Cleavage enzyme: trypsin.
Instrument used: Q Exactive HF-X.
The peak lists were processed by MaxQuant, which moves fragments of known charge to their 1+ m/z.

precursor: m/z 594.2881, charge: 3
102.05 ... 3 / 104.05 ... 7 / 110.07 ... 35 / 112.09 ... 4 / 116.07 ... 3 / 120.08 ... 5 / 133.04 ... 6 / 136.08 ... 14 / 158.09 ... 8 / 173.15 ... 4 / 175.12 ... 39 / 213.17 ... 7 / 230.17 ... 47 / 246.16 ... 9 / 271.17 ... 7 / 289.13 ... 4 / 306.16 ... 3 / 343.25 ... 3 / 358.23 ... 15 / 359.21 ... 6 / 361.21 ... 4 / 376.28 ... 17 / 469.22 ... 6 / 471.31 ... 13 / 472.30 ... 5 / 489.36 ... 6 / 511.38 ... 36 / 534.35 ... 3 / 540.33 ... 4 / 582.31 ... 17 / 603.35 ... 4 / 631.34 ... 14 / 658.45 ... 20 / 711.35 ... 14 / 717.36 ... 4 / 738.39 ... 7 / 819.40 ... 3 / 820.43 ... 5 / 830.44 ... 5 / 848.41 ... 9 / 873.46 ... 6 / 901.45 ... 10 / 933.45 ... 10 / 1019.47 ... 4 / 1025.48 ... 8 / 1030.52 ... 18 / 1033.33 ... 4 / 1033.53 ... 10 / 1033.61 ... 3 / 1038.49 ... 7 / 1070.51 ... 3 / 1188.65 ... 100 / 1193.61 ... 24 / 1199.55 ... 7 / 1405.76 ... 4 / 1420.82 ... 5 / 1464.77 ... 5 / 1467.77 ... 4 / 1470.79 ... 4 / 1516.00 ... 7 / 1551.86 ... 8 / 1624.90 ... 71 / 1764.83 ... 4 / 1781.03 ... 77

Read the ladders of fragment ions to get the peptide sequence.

With m/z 594.2881 and charge 3+, the precursor has a neutral mass of 1779.842 Da.

y series, C-terminal end first, starting from the mass of water plus a proton (19.018):
y1 175.12: +156.10 = R
y2 306.16: +131.04 = M
y3 469.22: +163.06 = Y
y4 582.31: +113.09 = L/I
y5 711.35: +129.04 = E
y6 848.41: +137.06 = H
y8 1019.47: +171.06 = a mass that would fit G + N
Taking the last y ion from MH+ leaves 761.38 = unidentified residues

Starting from a proton (1.007), the b series reads from the N-terminus:
b1 358.23: +357.22 = Q with the terminal +229.16
b2 471.31: +113.08 = L/I
b3 631.34: +160.03 = C(+57.02)
b5 819.40: +188.06 = a mass that would fit G + M, or S + T
b6 933.45: +114.05 = N
b7 1070.51: +137.06 = H
b8 1199.55: +129.04 = E

The complement of y 1019.47 lies 131.05 from b 631.34: M
The complement of y 1019.47 lies 57.01 from b 819.40: G

The peptide that matches is [TMT6plex]-QLC[Carbamidomethyl]MGNHELYMR, with a calculated mass of 1779.842 Da. These steps cannot tell L from I.

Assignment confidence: 0.99
Matched peaks: 102.05 imm. E, 104.05 imm. M, 110.07 imm. H, 112.09 imm. R-NH3, 133.04 imm. C(cam), 136.08 imm. Y, 158.09 y1-NH3, 175.12 y1, 230.17 whole tag, 289.13 y2-NH3, 306.16 y2, 358.23 b1, 469.22 y3, 471.31 b2, 582.31 y4, 603.35 a3, 631.34 b3, 711.35 y5, 819.40 b5, 848.41 y6, 933.45 b6, 1019.47 y8, 1070.51 b7, 1199.55 b8